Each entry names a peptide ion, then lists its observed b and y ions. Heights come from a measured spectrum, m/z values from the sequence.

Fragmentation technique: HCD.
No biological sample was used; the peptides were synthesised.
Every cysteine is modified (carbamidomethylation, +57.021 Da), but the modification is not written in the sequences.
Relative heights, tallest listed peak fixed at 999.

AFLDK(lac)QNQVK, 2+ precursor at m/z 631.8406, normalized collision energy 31
147.1128	999	y1+
219.1128	665	b2+
246.1812	213	y2+
332.1969	23	b3+
374.2398	128	y3+
408.7323	40	y6++
447.2238	76	b4+
466.2458	113	y7++
488.2827	211	y4+
509.2536	46	b8++
522.7878	172	y8++
616.3413	348	y5+
647.3399	21	b5+
816.4574	260	y6+
931.4843	420	y7+
1017.5000	5	b8+
1044.5684	256	y8+
1116.5684	19	b9+

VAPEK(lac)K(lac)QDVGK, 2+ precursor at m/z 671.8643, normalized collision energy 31
147.1128	55	y1+
171.1128	122	b2+
204.1343	190	y2+
268.1656	4	b3+
303.2027	120	y3+
373.7058	1	y6++
397.2082	1	b4+
399.2238	12	b6++
418.2296	44	y4+
473.7638	14	y7++
520.7666	2	b8++
538.2852	13	y8++
546.2882	50	y5+
586.8115	999	y9++
597.3243	9	b5+
622.3301	80	y10++
746.4043	81	y6+
797.4404	5	b6+
925.4989	3	b7+
946.5204	101	y7+
1040.5259	5	b8+
1075.5630	51	y8+
1139.5942	2	b9+
1172.6157	145	y9+
1196.6157	1	b10+
1243.6528	3	y10+

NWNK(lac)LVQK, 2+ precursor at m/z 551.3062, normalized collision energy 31
147.1128	999	y1+
275.1714	143	y2+
301.1295	83	b2+
374.2398	237	y3+
415.1725	19	b3+
494.2847	841	y7++
615.2885	372	b4+
728.3726	619	b5+
801.4828	49	y6+
827.4410	273	b6+
987.5622	295	y7+

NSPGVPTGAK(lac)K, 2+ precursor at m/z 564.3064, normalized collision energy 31
147.1128	42	y1+
202.0822	169	b2+
299.1350	56	b3+
337.1976	54	y6++
347.2289	68	y2+
356.1565	42	b4+
386.7318	4	y7++
418.2660	18	y3+
455.2249	43	b5+
463.7689	456	y9++
475.2875	50	y4+
507.2849	6	y10++
552.2776	3	b6+
576.3351	34	y5+
673.3879	999	y6+
772.4564	32	y7+
829.4778	90	y8+
926.5306	208	y9+
1013.5626	5	y10+

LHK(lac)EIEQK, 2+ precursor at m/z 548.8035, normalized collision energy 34
147.1128	869	y1+
251.1503	999	b2+
259.1526	82	y4++
275.1714	201	y2+
404.2140	131	y3+
411.7214	266	b6++
451.2664	355	b3+
492.2614	994	y7++
517.2980	159	y4+
580.3090	382	b4+
646.3406	224	y5+
693.3930	207	b5+
822.4356	335	b6+
846.4567	958	y6+
950.4942	316	b7+
983.5156	84	y7+

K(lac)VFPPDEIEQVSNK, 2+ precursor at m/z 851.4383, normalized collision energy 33
147.1128	234	y1+
300.1918	515	b2+
348.1878	168	y3+
447.2562	470	y4+
447.2602	470	b3+
628.3119	794	y11++
628.3139	794	b10++
701.8461	118	y12++
704.3574	69	y6+
946.4840	84	y8+
1158.5637	446	y10+
1255.6165	999	y11+
1255.6205	999	b10+
1402.6849	333	y12+